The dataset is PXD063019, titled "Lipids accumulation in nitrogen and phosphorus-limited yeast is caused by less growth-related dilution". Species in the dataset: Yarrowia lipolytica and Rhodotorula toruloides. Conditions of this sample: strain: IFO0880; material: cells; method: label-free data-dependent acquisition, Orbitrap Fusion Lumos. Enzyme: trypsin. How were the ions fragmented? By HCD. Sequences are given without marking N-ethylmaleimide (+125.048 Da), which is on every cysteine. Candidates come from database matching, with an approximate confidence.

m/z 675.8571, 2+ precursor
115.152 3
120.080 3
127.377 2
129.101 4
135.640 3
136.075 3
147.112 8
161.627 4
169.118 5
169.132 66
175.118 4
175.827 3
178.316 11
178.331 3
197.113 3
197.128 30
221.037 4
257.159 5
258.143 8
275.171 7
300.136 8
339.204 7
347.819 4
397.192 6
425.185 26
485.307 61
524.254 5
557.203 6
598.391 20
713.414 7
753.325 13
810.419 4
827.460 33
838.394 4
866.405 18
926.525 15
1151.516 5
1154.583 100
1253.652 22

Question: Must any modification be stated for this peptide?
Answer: No, there is none to report.

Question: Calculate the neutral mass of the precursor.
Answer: Take the m/z, subtract 1.00728, multiply what remains by 2, and you get 1349.700 Da.

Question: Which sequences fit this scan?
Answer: PVCVNDLPLQK
Posterior probability: 0.99

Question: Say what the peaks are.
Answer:
y1	147.112
y2	275.171
y4	485.307
y5	598.391
y6	713.414
y7	827.460
y8	926.525
y9	1154.583
y10	1253.652
b2	197.128
b3	425.185
b4	524.254
b6	753.325
b7	866.405
y1-18	129.101
y2-18	257.159
y2-17	258.143
a2	169.132
a3	397.192
PLQ internal	339.204
CVND internal	557.203

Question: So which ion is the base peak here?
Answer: Ion y9 is the peak at m/z 1154.583: the last 9 residues (CVNDLPLQK), charge 1+.

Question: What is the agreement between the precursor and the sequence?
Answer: The calculated m/z is 675.8579, so the error is -1.2 ppm.